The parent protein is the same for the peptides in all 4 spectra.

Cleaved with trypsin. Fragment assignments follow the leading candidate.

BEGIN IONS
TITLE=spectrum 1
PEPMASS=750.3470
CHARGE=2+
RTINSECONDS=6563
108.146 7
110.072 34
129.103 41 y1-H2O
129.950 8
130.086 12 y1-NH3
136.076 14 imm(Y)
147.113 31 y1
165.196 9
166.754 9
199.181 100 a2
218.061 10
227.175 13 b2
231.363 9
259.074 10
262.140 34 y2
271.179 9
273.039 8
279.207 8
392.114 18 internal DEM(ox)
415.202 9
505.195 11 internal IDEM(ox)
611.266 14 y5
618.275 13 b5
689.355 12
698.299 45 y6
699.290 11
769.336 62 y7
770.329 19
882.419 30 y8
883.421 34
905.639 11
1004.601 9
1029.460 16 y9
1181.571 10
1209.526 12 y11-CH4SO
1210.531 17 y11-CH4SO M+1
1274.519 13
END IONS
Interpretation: LIDEM(ox)IASGYEDK
Confidence in the match: firm
Alternatives: none

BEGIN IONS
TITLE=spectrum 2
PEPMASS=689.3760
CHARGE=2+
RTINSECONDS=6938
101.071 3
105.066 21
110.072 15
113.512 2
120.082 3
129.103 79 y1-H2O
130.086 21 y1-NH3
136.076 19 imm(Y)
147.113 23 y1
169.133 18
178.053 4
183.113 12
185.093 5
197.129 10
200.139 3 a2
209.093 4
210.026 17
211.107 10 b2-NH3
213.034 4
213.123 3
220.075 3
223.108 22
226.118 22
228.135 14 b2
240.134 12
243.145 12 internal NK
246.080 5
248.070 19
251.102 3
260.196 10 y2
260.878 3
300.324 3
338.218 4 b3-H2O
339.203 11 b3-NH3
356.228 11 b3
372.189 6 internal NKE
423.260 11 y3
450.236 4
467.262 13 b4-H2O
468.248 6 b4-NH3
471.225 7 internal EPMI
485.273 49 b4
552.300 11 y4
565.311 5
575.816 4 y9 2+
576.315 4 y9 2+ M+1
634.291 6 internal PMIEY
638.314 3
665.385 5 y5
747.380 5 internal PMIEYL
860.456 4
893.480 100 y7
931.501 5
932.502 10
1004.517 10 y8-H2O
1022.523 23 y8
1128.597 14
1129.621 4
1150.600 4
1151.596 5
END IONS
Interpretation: LNKEPMIEYLK
Confidence in the match: firm
Alternatives: none

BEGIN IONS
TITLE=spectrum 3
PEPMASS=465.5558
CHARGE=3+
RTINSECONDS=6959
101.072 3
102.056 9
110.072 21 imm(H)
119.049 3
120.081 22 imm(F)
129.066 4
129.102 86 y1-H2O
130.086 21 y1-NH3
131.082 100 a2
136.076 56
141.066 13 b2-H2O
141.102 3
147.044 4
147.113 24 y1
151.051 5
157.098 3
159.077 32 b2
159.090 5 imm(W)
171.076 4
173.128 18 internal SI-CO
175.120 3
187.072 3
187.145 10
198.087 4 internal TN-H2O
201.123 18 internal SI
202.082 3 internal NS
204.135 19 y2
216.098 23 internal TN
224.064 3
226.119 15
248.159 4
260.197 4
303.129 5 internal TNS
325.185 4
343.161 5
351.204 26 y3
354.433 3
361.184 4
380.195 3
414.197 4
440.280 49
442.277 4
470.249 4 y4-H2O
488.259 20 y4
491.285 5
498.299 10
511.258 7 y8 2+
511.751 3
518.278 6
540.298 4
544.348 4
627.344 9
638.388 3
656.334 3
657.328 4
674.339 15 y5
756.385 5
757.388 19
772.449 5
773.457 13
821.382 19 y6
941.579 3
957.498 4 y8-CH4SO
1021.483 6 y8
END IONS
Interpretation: SATNSIM(ox)WHFGK
Confidence in the match: firm
Alternatives: none

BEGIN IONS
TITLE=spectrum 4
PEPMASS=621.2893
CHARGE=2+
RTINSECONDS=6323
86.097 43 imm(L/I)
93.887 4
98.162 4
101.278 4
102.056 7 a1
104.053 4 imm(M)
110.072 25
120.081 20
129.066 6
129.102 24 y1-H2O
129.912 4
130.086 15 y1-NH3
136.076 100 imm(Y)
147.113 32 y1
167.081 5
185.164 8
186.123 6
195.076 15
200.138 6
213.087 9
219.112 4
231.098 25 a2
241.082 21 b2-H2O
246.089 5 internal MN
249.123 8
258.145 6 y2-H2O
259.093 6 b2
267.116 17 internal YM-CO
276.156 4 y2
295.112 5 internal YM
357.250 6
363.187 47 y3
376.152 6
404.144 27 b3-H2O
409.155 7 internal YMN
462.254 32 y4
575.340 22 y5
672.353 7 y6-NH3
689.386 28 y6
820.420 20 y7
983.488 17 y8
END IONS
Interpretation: EEYMNLVSEK
Confidence in the match: firm
Alternatives: none

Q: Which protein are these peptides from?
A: Aconitate hydratase B (acnB, P56418, Helicobacter pylori).

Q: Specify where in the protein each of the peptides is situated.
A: SATNSIMWHFGK (241-252), LNKEPMIEYLK (602-612), LIDEMIASGYEDK (617-629), EEYMNLVSEK (821-830).

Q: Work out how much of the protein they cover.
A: Of 852 residues, they cover 46 (5%).